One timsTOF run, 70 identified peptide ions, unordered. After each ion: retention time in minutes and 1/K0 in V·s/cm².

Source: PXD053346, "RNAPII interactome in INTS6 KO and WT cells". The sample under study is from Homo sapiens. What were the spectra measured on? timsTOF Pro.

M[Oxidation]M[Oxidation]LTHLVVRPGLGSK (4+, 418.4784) RT 17.6 min; 1/K0 = 0.802
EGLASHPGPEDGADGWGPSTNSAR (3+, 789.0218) RT 18.4 min; 1/K0 = 0.880
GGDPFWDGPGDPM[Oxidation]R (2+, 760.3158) RT 25.5 min; 1/K0 = 0.969
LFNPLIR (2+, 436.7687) RT 29.1 min; 1/K0 = 0.781
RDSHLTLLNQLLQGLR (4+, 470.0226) RT 40.6 min; 1/K0 = 0.781
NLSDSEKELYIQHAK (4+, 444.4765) RT 16.6 min; 1/K0 = 0.757
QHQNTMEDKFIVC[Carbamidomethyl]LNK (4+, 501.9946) RT 22.2 min; 1/K0 = 0.802
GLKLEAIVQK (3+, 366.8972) RT 20.9 min; 1/K0 = 0.694
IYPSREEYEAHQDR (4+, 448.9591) RT 10.2 min; 1/K0 = 0.733
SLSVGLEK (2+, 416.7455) RT 17.9 min; 1/K0 = 0.769
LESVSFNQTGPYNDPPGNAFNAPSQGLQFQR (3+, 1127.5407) RT 32.8 min; 1/K0 = 1.072
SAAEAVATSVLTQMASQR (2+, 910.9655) RT 36.9 min; 1/K0 = 1.180
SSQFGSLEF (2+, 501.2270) RT 34.7 min; 1/K0 = 0.806
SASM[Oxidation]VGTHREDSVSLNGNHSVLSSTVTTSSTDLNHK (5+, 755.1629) RT 17.7 min; 1/K0 = 0.973
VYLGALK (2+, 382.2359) RT 19.9 min; 1/K0 = 0.740
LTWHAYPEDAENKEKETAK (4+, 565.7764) RT 14.5 min; 1/K0 = 0.828
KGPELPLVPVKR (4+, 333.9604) RT 19.5 min; 1/K0 = 0.699
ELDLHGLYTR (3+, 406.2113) RT 23.9 min; 1/K0 = 0.755
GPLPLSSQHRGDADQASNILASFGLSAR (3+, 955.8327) RT 35.1 min; 1/K0 = 1.025
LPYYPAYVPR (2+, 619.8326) RT 27.4 min; 1/K0 = 0.929
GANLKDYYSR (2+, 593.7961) RT 13.7 min; 1/K0 = 0.893
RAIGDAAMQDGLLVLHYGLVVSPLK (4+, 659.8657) RT 42.4 min; 1/K0 = 0.883
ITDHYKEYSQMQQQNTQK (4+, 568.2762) RT 11.4 min; 1/K0 = 0.796
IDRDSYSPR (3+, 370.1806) RT 8.5 min; 1/K0 = 0.697
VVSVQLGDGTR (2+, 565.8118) RT 17.4 min; 1/K0 = 0.871
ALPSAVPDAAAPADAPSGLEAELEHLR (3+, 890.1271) RT 35.7 min; 1/K0 = 0.956
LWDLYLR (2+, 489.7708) RT 33.9 min; 1/K0 = 0.827
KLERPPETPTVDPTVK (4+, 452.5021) RT 14.9 min; 1/K0 = 0.802
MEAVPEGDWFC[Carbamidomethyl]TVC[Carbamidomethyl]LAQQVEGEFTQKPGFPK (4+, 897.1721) RT 42.7 min; 1/K0 = 1.025
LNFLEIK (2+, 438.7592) RT 28.6 min; 1/K0 = 0.779
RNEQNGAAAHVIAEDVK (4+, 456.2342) RT 13.1 min; 1/K0 = 0.740
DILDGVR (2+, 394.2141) RT 21.7 min; 1/K0 = 0.731
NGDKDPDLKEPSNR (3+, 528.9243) RT 7.3 min; 1/K0 = 0.802
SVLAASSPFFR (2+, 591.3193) RT 30.4 min; 1/K0 = 0.883
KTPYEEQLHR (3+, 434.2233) RT 9.5 min; 1/K0 = 0.731
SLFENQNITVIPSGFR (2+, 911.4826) RT 35.9 min; 1/K0 = 1.081
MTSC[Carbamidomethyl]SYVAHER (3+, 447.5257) RT 9.0 min; 1/K0 = 0.747
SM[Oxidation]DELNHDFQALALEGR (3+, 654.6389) RT 29.1 min; 1/K0 = 0.834
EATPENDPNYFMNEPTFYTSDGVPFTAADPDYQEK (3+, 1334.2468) RT 38.7 min; 1/K0 = 1.154
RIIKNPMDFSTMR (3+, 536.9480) RT 21.4 min; 1/K0 = 0.818
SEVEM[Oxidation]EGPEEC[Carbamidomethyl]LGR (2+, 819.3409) RT 15.8 min; 1/K0 = 0.987
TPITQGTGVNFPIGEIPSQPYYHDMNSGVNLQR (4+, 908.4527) RT 34.4 min; 1/K0 = 1.048
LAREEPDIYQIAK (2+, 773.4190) RT 20.4 min; 1/K0 = 1.013
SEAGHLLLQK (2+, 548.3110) RT 14.9 min; 1/K0 = 0.878
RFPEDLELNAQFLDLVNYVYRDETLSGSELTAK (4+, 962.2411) RT 42.8 min; 1/K0 = 1.101
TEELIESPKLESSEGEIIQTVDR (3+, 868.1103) RT 30.5 min; 1/K0 = 0.956
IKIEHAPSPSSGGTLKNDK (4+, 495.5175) RT 10.6 min; 1/K0 = 0.820
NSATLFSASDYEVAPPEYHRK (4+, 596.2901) RT 24.3 min; 1/K0 = 0.832
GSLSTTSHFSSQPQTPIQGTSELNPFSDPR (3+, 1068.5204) RT 28.8 min; 1/K0 = 1.048
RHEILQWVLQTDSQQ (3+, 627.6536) RT 31.7 min; 1/K0 = 0.819
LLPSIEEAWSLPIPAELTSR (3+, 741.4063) RT 42.8 min; 1/K0 = 0.888
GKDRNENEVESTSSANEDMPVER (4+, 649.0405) RT 12.4 min; 1/K0 = 0.815
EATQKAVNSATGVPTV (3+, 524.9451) RT 19.3 min; 1/K0 = 0.796
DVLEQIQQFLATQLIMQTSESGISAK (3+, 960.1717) RT 43.0 min; 1/K0 = 1.130
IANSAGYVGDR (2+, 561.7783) RT 11.3 min; 1/K0 = 0.842
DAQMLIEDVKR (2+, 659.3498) RT 22.3 min; 1/K0 = 0.954
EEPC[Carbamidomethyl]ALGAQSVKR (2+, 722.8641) RT 12.1 min; 1/K0 = 1.000
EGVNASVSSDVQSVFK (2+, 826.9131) RT 28.6 min; 1/K0 = 1.050
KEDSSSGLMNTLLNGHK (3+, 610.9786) RT 24.0 min; 1/K0 = 0.855
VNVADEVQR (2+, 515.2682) RT 13.3 min; 1/K0 = 0.817
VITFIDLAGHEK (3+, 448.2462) RT 28.9 min; 1/K0 = 0.776
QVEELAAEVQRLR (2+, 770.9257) RT 23.5 min; 1/K0 = 1.023
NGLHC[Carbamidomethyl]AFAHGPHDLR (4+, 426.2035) RT 13.3 min; 1/K0 = 0.736
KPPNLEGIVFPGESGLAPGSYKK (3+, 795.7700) RT 28.9 min; 1/K0 = 1.012
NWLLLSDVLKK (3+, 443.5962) RT 36.6 min; 1/K0 = 0.728
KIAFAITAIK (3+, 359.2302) RT 25.3 min; 1/K0 = 0.701
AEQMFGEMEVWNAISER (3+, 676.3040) RT 40.5 min; 1/K0 = 0.874
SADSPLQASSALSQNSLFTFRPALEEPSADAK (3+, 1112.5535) RT 37.3 min; 1/K0 = 1.074
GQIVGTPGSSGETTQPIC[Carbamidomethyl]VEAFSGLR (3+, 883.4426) RT 33.5 min; 1/K0 = 0.968
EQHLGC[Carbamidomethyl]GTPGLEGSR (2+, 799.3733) RT 13.1 min; 1/K0 = 1.005